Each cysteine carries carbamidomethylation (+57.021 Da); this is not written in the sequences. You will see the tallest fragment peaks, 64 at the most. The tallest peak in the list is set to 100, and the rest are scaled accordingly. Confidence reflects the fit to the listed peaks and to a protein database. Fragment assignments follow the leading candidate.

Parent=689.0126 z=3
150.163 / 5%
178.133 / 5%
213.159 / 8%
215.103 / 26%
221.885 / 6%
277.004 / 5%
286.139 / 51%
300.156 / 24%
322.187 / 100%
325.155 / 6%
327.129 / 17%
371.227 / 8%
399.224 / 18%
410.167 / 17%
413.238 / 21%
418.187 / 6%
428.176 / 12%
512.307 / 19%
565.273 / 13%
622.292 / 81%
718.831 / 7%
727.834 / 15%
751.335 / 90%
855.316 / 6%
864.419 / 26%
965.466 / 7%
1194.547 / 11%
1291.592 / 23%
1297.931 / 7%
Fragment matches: [(322.187, "y2 +FR"), (565.273, "y5 +GAD"), (622.292, "y6 +G"), (751.335, "y7 +E"), (864.419, "y8 +L"), (965.466, "y9 +T"), (1194.547, "y11 +DN"), (1291.592, "y12 +P"), (727.834, "y13(2+) +Y"), (215.103, "b2 +VD"), (286.139, "b3 +A"), (399.224, "b4 +I"), (512.307, "b5 +L"), (718.831, "y13-H2O(2+)"), (371.227, "a4"), (213.159, "internal LV"), (300.156, "internal DAI"), (327.129, "internal PDN"), (413.238, "internal DAIL"), (428.176, "internal PDNT")]
Leading candidate: VDAILVYPDNTLEGGADFR
Chance of being right: 99%
Modified residues: none
Formula: C92H141N23O31
Theoretical neutral mass: 2064.0164 Da
Explained intensity: 90%
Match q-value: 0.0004
Organism: Flavobacterium johnsoniae
Observed mass: 2064.016 Da

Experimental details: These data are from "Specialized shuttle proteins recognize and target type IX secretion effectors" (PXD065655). Organism(s): Flavobacterium johnsoniae. Experimental condition: strain: CJ1827 (streptomycin-resistant derivative of ATCC 17061); material: cell lysate; medium: Casitone Yeast Extract (CYE); extract: anti-GFP co-immunoprecipitation after DSSO cross-linking. Cleaved with trypsin. Note that the instrument was Q Exactive Plus. Processing: isotope clusters collapsed and converted to charge 1; other peaks left as measured.